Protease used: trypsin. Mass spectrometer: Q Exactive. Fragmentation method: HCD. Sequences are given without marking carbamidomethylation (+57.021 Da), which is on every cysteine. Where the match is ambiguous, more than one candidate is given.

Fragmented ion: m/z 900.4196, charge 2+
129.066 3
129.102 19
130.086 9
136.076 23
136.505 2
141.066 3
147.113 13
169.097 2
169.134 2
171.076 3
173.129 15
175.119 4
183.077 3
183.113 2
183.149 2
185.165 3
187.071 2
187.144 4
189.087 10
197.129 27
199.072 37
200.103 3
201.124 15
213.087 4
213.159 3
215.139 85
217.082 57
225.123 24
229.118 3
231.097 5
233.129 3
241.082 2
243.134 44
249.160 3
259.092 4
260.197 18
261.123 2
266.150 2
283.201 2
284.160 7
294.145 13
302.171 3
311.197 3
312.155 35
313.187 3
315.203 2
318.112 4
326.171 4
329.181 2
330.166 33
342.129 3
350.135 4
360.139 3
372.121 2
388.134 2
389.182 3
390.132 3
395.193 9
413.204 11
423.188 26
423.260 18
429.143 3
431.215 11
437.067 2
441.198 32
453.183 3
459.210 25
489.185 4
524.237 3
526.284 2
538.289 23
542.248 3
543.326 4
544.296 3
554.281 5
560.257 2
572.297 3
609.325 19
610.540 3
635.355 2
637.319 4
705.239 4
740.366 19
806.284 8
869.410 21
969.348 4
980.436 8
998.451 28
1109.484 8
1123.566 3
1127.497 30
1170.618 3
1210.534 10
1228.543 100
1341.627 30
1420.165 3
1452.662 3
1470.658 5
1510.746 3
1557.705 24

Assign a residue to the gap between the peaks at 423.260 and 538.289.
The peaks are 115.029 apart, matching aspartate (D) with residue mass 115.027.

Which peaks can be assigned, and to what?
y1 147.11
y2 260.20
y3 423.26
y4 538.29
y5 609.33
y6 740.37
y7 869.41
y8 998.45
y9 1127.50
y10 1228.54
y11 1341.63
y12 1470.66
y13 1557.71
b2 243.13
b3 330.17
b4 459.21
b5 572.30
y1-H2O 129.10
y1-NH3 130.09
y8-H2O 980.44
y9-H2O 1109.48
y10-H2O 1210.53
y12-H2O 1452.66
b2-H2O 225.12
b3-H2O 312.16
b4-H2O 441.20
b5-H2O 554.28
a2 215.14
a3 302.17
a4 431.22
a5 544.30
int. LS-CO 173.13
int. LS-H2O 183.11
int. AD 187.07
int. SE-CO 189.09
int. SE-H2O 199.07
int. LS 201.12
int. TE-H2O 213.09
int. SE 217.08
int. TE 231.10
int. EE-H2O 241.08
int. EE 259.09
int. MAD 318.11
int. TEE-H2O 342.13
int. ADY 350.14
int. TEE 360.14
int. EEM-H2O 372.12
int. EEE 388.13
int. EEM 390.13
int. TEEE 489.19
imm(Y) 136.08

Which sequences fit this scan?
ELSEITEEEMADYLK
Match confidence: 99%

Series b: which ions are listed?
b2, b3, b4 and b5.

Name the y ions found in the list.
y1, y2, y3, y4, y5, y6, y7, y8, y9, y10, y11, y12 and y13.